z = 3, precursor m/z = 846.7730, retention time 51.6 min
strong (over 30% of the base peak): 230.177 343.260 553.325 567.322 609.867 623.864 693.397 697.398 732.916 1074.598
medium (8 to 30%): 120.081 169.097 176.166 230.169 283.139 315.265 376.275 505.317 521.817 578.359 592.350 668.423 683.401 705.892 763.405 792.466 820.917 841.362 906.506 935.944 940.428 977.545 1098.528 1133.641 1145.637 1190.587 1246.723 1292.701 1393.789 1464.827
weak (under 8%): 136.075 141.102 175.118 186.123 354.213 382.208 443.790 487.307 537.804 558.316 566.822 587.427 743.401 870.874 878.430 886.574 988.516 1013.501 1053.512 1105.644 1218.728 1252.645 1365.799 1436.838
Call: (+229.16)-LPLDDDDDK(+229.16)IVGGYTC(+57.02)QR
Est. probability: 90%
Modified residues: a TMT 6/10/11-plex tag on the N-terminus, a TMT 6/10/11-plex tag on K9 and carbamidomethylation on C16 | Elemental formula: C103[13C]8H178N26[15N]2O37S | Error: +5.3 ppm | Backbone bonds with an ion: 11 of 17 | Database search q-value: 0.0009 | Protein match: trypsin (Prss3b, Q9CPN9) | Protein positions: 16-33 | Protein's organism: Mus musculus | Neutral mass: 2537.297 Da | Cleavage: one end was not made by the enzyme
Interpreted peaks: {"y(1) +R": 175.118, "y(7)": 841.362, "y(8) +V": 940.428, "y(9) +I": 1053.512, "y(10)^2+ +K(+229.16)": 705.892, "y(11)^2+ +D": 763.405, "y(12)^2+ +D": 820.917, "y(13)^2+ +D": 878.430, "y(14)^2+ +D": 935.944, "y(17)^2+ +PLD": 1098.528, "b(1) +(+229.16)-L": 343.260, "b(4) +PLD": 668.423, "b(7) +DDD": 1013.501, "b(9)^2+ +DK(+229.16)": 743.401, "b(13)^2+": 906.506, "imm(Y)": 136.075, "tag ion": 230.169}

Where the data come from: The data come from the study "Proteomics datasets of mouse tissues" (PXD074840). The sample was obtained from Mus musculus. Conditions of this sample: strain: C57BL/6N; sex: male and female mixed in TMT set. Cleavage enzyme: trypsin. Instrument and fragmentation method: Orbitrap Exploris 240, HCD.